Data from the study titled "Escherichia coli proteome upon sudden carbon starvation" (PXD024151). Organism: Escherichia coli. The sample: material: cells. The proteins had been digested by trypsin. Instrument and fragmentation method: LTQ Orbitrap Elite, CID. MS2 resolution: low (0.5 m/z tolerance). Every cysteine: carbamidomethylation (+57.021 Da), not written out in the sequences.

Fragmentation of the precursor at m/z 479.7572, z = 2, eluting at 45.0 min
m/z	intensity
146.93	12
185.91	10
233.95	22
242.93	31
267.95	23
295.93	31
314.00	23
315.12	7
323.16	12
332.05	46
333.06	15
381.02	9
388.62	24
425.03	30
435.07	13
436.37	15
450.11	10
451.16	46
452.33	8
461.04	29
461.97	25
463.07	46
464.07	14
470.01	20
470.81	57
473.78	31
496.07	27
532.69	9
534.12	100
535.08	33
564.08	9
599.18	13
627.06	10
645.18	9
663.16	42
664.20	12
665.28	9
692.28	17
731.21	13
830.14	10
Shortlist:
* [Gln->pyro-Glu]-QALEAMGKK (99%)
Modified residues: cyclisation to pyroglutamate on the N-terminus
Elemental formula: C41H71N11O13S
Calculated monoisotopic mass: 957.4954 Da
Precursor mass error: +4.7 ppm
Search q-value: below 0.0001
Stretches of unproven order: Q1-A2, G7-K8
Annotated peaks:
  146.93 y1
  267.95 a3 or y5++
  295.93 b3
  314.00 y3-H2O
  332.05 y3
  388.62 y7++
  425.03 b4
  463.07 y4
  464.07 y4 13C
  470.81 precursor-H2O++
  496.07 b5
  534.12 y5
  535.08 y5 13C
  627.06 b6
  645.18 y6-H2O
  663.16 y6
  664.20 y6 13C